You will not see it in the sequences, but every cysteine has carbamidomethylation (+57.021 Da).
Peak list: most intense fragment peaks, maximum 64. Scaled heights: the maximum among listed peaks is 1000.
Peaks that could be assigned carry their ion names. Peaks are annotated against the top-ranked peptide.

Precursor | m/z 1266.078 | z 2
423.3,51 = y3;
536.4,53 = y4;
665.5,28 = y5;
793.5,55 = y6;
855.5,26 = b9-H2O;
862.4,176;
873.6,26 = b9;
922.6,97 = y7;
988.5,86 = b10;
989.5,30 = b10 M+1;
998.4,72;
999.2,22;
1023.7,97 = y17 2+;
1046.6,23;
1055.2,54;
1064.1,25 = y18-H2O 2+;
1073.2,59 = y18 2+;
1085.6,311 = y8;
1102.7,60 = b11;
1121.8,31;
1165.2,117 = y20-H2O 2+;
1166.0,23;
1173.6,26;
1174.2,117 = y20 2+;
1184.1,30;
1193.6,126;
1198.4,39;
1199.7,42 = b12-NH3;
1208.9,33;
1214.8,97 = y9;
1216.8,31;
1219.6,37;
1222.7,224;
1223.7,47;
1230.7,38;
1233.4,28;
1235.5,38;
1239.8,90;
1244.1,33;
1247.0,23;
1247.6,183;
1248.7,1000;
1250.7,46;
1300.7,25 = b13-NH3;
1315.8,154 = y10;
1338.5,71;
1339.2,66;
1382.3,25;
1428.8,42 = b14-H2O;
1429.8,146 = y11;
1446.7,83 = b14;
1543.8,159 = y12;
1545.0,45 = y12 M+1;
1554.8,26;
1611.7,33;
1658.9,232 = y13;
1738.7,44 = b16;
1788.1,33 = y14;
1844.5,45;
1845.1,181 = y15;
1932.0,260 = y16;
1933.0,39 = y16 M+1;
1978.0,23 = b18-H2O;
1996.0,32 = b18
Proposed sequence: IASDVNSGEDNNTEYEQELLYK
Match confidence: 99%
Alternative assignments: none
PTMs: none | Intensity explained: 51% | Taxon: Saccharomyces cerevisiae | Observed mass: 2530.141 Da | Order not shown by the fragments: I1-A2, S3-D4, L20-K22

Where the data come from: organism=Saccharomyces cerevisiae. The study looks for older proteins that are asymmetrically kept by budding yeast mother cells during division. Cells were synchronized in G1 with alpha-factor mating pheromone, then grown through one cycle while newly made proteins were labelled with a stable isotope amino acid. Mother and daughter cells were then separated and analysed in three datasets, each split into fractions. Sample conditions: material: mother cells; treatment: alpha-factor synchronization; time: one cell cycle after G1 release; fraction: fraction 1. The proteins had been digested by trypsin. Mass spectrometer: LTQ Orbitrap. Fragment tolerance: 0.5 m/z.